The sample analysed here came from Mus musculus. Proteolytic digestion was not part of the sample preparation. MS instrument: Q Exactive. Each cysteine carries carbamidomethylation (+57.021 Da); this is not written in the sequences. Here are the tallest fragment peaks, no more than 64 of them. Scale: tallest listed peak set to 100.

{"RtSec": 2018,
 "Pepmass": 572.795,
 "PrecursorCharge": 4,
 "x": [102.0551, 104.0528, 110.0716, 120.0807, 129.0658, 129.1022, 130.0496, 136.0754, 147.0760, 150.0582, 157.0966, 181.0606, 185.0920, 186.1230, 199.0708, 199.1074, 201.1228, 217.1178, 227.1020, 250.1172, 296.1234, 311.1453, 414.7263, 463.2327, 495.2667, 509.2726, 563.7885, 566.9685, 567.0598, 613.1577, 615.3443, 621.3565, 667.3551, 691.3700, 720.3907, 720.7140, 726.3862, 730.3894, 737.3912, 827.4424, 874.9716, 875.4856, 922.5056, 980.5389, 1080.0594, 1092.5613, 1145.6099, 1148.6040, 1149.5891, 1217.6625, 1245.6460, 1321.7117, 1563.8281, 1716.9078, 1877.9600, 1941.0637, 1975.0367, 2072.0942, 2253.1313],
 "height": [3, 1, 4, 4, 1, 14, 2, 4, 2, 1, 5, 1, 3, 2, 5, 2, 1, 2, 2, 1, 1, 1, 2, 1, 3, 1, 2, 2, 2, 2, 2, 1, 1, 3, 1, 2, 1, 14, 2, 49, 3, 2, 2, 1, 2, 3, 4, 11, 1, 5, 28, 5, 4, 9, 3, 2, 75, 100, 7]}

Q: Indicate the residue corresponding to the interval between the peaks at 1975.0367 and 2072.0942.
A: They sit 97.0575 apart, and that matches proline (P) (residue mass 97.0528).

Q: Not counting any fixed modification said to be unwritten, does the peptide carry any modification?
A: Yes. Mods: acetylation on the N-terminus.

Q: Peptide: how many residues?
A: Residue count: 23.

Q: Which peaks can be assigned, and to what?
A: 2072.0942 (y21+), 1975.0367 (y20+), 827.4424 (y9+), 730.3894 (y8+), 1321.7117 (y14+), 157.0966 (internal SP-CO), 199.0708 (b2-H2O+), 110.0716 (immonium H), 1563.8281 (y16+), 102.0551 (a1+), 874.9716 (y18++), 1092.5613 (y12+), 691.3700 (y21+++), 185.0920 (internal SP), 1080.0594 (y22++), 227.1020 (internal PE), 130.0496 (b1+), 186.1230 (internal GK), 199.1074 (internal PE-CO), 463.2327 (y5+), 509.2726 (internal PPEGK), 104.0528 (immonium M), 150.0582 (y1+), 129.0658 (internal AG), 296.1234 (b3-H2O+)

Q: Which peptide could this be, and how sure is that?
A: (ac)-SSPPEGKLETKAGHPPAVKAGGM
Estimated confidence: 90%

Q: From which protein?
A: Death-associated protein 1 (Dap, Q91XC8), residues 2 to 24.

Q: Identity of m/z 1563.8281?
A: What appears at m/z 1563.8281 is y16+, namely the last 16 residues (LETKAGHPPAVKAGGM), charge 1+.

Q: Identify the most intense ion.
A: m/z 2072.0942 is assigned as y21+, that is, the last 21 residues (PPEGKLETKAGHPPAVKAGGM), charge 1+.